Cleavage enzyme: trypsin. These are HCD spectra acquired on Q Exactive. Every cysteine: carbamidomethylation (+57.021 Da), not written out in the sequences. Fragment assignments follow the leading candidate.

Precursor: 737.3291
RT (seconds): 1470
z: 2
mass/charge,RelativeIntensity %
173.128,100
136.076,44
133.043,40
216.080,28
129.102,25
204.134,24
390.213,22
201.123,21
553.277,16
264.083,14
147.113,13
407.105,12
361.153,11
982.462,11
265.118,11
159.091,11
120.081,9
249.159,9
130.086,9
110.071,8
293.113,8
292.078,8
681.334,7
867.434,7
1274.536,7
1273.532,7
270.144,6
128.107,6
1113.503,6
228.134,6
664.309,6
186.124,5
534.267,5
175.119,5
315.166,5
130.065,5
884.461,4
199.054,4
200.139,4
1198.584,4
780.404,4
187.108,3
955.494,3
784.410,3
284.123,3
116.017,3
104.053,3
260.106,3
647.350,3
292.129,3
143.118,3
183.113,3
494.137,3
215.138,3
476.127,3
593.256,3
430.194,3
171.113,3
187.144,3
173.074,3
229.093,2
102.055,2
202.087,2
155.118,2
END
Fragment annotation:
  147.113 y1
  204.134 y2
  390.213 y3
  553.277 y4
  681.334 y5
  780.404 y6
  867.434 y7
  982.462 y8
  1113.503 y9
  1273.532 y10
  201.123 b2
  361.153 b3
  129.102 y1-H2O
  130.086 y1-NH3
  186.124 y2-H2O
  187.108 y2-NH3
  664.309 y5-NH3
  183.113 b2-H2O
  173.128 a2
  200.139 internal-VQ-CO
  228.134 internal-VQ
  260.106 internal-VC
  264.083 internal-CM-CO
  292.078 internal-CM
  292.129 internal-QY
  315.166 internal-SVQ
  407.105 internal-CMD
  430.194 internal-DSVQ
  494.137 internal-CMDS
  104.053 immonium M
  133.043 immonium C(cam)
  136.076 immonium Y
  159.091 immonium W
  1274.536 y10 isotope
Match: TVCMDSVQYWGK (confidence 0.99)
PTMs: only the fixed ones
Theoretical neutral mass: 1472.6428 Da
Error: +0.6 ppm
Backbone bonds with an ion: 10 of 11
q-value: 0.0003